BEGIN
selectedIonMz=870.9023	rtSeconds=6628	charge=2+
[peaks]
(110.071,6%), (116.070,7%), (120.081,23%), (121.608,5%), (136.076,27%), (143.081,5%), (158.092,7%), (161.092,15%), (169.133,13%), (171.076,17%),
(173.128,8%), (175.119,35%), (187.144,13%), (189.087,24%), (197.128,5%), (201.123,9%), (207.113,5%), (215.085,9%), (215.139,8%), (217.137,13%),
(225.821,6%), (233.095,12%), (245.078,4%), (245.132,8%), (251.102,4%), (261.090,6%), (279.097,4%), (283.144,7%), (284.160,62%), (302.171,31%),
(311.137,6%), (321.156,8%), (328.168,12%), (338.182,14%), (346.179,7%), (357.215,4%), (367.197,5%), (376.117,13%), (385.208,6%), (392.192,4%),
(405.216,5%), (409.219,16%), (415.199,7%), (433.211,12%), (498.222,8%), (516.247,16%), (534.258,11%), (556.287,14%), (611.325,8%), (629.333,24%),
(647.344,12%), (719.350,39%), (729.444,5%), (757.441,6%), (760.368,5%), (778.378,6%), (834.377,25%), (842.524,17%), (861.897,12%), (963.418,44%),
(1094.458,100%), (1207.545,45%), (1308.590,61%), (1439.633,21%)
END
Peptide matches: {"TSLMTIMEDYFAYR": "confident"}
Modifications: none | Formula: C78H117N17O24S2 | Calculated monoisotopic mass: 1739.7899 Da | Error: +0.1 ppm | Cleavages seen: 12 of 13 | Protein: SWI/SNF-related matrix-associated actin-dependent regulator of chromatin subfamily A member 4 (SMARCA4, P51532) | Precursor neutral mass: 1739.790 Da | Termini: one end was not made by the enzyme | Order not shown by the fragments: T1-S2
Assignments: {"175.12": "y1", "338.18": "y2", "409.22": "y3", "556.29": "y4", "719.35": "y5", "834.38": "y6", "963.42": "y7", "1094.46": "y8", "1207.55": "y9", "1308.59": "y10", "1439.63": "y11", "189.09": "b2", "302.17": "b3", "433.21": "b4", "534.26": "b5", "647.34": "b6", "778.38": "b7", "158.09": "y1-NH3", "321.16": "y2-NH3", "392.19": "y3-NH3", "171.08": "b2-H2O", "284.16": "b3-H2O", "415.20": "b4-H2O", "516.25": "b5-H2O", "629.33": "b6-H2O", "760.37": "b7-H2O", "161.09": "a2", "405.22": "a4", "861.90": "parent-H2O++", "173.13": "SL-CO internal", "187.14": "TI-CO internal", "197.13": "TI-H2O internal", "201.12": "SL internal", "215.09": "MT-H2O internal", "215.14": "TI internal", "217.14": "LM-CO internal", "233.10": "MT internal", "245.08": "ED internal", "245.13": "LM internal", "251.10": "DY-CO internal", "261.09": "ME internal", "279.10": "DY internal", "283.14": "YF-CO internal", "311.14": "YF internal", "328.17": "LMT-H2O internal", "346.18": "LMT internal", "376.12": "MED internal", "120.08": "imm(F)", "136.08": "imm(Y)"}

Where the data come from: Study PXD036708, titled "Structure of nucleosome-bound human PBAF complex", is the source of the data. Source organism: Homo sapiens. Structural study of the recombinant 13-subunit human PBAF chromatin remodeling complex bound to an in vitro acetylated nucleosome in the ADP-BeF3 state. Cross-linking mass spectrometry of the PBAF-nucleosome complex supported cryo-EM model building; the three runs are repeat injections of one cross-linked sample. Experimental condition: strain: Expi293F; material: purified recombinant PBAF complex bound to acetylated nucleosome; treatment: DSS cross-linking with ADP-BeF3. Digestion enzyme: trypsin. Spectra from Q Exactive, fragmentation method HCD.